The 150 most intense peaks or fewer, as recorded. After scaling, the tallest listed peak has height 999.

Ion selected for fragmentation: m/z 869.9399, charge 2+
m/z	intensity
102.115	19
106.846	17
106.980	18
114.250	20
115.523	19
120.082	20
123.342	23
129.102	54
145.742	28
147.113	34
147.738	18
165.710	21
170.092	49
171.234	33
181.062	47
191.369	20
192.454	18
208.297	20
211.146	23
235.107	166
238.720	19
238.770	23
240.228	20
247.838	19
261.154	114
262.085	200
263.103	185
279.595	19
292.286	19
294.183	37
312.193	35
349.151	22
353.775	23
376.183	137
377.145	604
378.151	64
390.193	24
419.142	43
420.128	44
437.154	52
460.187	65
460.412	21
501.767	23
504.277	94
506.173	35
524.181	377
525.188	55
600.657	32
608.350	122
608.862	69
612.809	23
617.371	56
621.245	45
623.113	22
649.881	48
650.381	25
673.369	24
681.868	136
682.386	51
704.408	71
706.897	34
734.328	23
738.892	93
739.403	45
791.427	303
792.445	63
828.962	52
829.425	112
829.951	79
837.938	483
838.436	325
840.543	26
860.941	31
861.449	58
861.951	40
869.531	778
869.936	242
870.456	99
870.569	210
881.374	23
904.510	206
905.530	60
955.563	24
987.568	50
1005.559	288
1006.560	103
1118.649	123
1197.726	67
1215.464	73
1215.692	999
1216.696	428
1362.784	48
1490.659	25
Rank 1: DFNM(ox)PLTISSLKDGGK
Match probability: 99%
Lower-ranked matches: none found
PTMs: oxidation on M4
Formula: C75H123N19O26S
Theoretical neutral mass: 1737.8607 Da
Error: +2.6 ppm
Backbone bonds with an ion: 11 of 15
What each peak is: 120.082 imm(F) | 129.102 y1-H2O | 147.113 y1 | 211.146 PL internal | 235.107 a2 | 261.154 y3 | 262.085 NM(ox) internal | 263.103 b2 | 294.183 PLT-H2O internal | 312.193 PLT internal | 349.151 a3 | 376.183 y4 | 377.145 b3 | 378.151 b3 13C | 460.187 b4-CH4SO | 504.277 y5 | 506.173 b4-H2O | 524.181 b4 | 525.188 b4 13C | 608.350 y12^2 | 681.868 y13^2 | 738.892 y14^2 | 791.427 y8 | 837.938 precursor-CH4SO^2 | 838.436 precursor-CH4SO^2 13C | 860.941 precursor-H2O^2 | 861.449 precursor-H2O^2 13C | 861.951 precursor-H2O^2 13C2 | 869.936 precursor^2 | 904.510 y9 | 1005.559 y10 | 1006.560 y10 13C | 1118.649 y11 | 1215.692 y12 | 1216.696 y12 13C

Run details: Taxon: Homo sapiens. Peptides were produced with trypsin as the protease. Fragmentation technique: HCD.